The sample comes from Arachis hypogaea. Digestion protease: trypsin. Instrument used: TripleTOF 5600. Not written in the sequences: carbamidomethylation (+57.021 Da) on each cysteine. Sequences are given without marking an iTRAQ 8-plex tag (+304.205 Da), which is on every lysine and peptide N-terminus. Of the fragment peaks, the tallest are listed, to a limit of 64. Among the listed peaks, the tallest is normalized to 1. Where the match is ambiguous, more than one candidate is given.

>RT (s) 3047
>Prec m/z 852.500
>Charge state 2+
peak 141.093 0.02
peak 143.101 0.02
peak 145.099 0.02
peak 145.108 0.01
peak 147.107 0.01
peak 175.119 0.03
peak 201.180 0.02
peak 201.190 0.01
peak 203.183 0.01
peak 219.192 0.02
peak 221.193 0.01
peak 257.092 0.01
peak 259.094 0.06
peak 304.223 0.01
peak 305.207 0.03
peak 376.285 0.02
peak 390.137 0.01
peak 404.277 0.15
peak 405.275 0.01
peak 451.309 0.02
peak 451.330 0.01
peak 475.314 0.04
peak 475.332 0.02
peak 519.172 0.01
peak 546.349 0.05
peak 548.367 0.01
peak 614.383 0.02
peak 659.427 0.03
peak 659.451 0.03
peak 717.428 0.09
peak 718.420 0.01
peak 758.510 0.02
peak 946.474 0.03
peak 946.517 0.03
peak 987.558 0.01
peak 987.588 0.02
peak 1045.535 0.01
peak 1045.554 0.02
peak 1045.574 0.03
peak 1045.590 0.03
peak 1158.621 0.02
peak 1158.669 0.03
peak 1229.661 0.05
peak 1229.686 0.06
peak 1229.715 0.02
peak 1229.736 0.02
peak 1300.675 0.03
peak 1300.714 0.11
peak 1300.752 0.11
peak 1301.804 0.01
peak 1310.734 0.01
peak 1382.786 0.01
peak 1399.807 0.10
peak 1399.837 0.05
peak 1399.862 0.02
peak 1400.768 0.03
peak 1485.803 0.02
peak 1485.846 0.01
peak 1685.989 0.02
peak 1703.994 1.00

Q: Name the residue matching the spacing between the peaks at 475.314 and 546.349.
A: It works out to 71.035, which fits alanine (A) (residue mass 71.037).

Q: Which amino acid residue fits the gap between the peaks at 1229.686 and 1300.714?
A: The residue mass of alanine (A) is 71.037, which matches the gap of 71.028.

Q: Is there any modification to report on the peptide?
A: No, none to report.

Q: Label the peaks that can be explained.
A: y1+ at 175.119 | a1+ at 376.285 | b1+ at 404.277 | b2+ at 475.314 | b3+ at 546.349 | b4+ at 659.427 | y7+ at 717.428 | b5+ at 758.510 | b7+ at 987.588 | y10+ at 1045.554 | y11+ at 1158.669 | y12+ at 1229.686 | y13+ at 1300.714 | parent+ at 1703.994

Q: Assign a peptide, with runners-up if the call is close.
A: VAALVNDTVGTLAR 99%

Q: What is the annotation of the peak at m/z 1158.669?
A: At m/z 1158.669 the ion is y11+, which denotes the last 11 residues (LVNDTVGTLAR), charge 1+.

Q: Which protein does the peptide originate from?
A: Phosphotransferase (Ahy_B05g074721, A0A444YZK1), residues 222 to 235 (not unique: other genes encoding it, 1).

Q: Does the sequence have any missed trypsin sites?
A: No.

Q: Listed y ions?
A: y1, y7, y10, y11, y12 and y13.